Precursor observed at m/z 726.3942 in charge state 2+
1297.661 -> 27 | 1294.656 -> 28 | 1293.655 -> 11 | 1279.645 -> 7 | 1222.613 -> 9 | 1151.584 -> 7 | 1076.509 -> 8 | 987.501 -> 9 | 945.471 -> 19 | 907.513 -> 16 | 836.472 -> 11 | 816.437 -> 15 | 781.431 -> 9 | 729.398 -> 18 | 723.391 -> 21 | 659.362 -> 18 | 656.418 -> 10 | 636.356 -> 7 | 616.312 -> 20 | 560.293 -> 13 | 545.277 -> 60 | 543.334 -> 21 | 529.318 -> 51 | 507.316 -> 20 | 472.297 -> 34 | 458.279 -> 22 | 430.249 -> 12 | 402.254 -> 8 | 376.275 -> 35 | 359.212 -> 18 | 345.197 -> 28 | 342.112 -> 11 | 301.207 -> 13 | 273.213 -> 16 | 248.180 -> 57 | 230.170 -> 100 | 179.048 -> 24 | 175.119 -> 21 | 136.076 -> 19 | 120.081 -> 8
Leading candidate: (+229.16)-AEDALSEMK(+229.16)
Confidence: 99%
Molecular formula: C56[13C]8H108N12[15N]2O21S
Error: -0.3 ppm
Share of listed intensity explained: 47%
Bond coverage: 8 of 8
Protein: Ankycorbin (RAI14, Q9P0K7)
Organism: Homo sapiens
Measured neutral mass: 1450.774 Da
Identified fragments: {"cleaved tag": 230.170, "b(3)": 545.277, "y(1)": 376.275, "y(4)": 723.391, "b(4)": 616.312, "y(2)": 507.316, "b(7)": 945.471, "b(5)": 729.398, "a(1)": 273.213, "y(6)": 907.513, "b(6)": 816.437, "b(1)": 301.207, "b(2)": 430.249, "y(5)": 836.472, "b(8)": 1076.509, "a(2)": 402.254, "y(8)": 1151.584, "y(3)": 636.356}

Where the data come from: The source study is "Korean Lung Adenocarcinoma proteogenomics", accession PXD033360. This sample is of Homo sapiens origin. Conditions of this sample: material: lung tissue; clinical group: never-smoker lung adenocarcinoma without EGFR or ALK alteration; extract: tryptic peptides, high-pH reversed-phase fraction, global proteome; fraction: 24. Peptides were produced with trypsin as the protease. Peptides were fragmented with HCD and the spectra were recorded on Q Exactive.